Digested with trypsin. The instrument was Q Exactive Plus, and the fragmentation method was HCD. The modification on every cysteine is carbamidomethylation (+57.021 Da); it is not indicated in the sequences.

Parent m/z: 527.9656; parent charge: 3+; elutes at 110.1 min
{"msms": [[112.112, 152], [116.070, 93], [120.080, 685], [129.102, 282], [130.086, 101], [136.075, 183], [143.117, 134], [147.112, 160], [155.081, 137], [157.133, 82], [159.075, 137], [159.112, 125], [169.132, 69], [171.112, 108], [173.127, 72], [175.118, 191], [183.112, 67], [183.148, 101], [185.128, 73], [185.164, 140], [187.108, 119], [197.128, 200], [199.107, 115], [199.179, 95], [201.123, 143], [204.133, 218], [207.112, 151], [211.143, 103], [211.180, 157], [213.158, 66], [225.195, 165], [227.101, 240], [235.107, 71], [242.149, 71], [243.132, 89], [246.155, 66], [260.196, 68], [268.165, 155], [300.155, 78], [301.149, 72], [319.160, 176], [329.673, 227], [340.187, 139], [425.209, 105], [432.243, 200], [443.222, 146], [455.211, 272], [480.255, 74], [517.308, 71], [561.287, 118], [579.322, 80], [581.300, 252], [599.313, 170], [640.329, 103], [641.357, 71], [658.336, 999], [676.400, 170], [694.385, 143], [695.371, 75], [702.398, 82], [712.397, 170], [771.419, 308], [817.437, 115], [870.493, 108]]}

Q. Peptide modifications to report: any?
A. Yes, deamidation on N15.

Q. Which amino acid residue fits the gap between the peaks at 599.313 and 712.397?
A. Between the peaks lies a gap of 113.084, matching leucine or isoleucine (L/I), for which the residue mass is 113.084.

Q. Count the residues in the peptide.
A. 17 residues long.

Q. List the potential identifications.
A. TGAAAAVGLVLPELN(+0.98)GK
P(correct): 99%
Alternative assignments: -

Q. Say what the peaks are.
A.
- 129.102: y1-H2O+
- 130.086: y1-NH3+
- 143.117: internal AV-CO
- 147.112: y1+
- 159.075: b2+
- 171.112: internal AV
- 183.148: internal LP-CO
- 185.164: internal LV-CO
- 187.108: y2-NH3+
- 199.107: internal PE-CO
- 204.133: y2+
- 211.143: internal LP
- 213.158: internal LV
- 227.101: internal PE
- 242.149: internal AAV
- 243.132: internal EL
- 301.149: b4+
- 319.160: y3+
- 329.673: y6++
- 340.187: internal LPE
- 425.209: b6-H2O+
- 432.243: y4+
- 443.222: b6+
- 455.211: internal PELN(+0.98)
- 561.287: y5+
- 581.300: b8-H2O+
- 599.313: b8+
- 640.329: y6-H2O+
- 658.336: y6+
- 694.385: b9-H2O+
- 712.397: b9+
- 771.419: y7+
- 870.493: y8+

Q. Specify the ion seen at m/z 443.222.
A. m/z: 443.222 | Ion: b6+ | Description: the first 6 residues (TGAAAA), charge 1+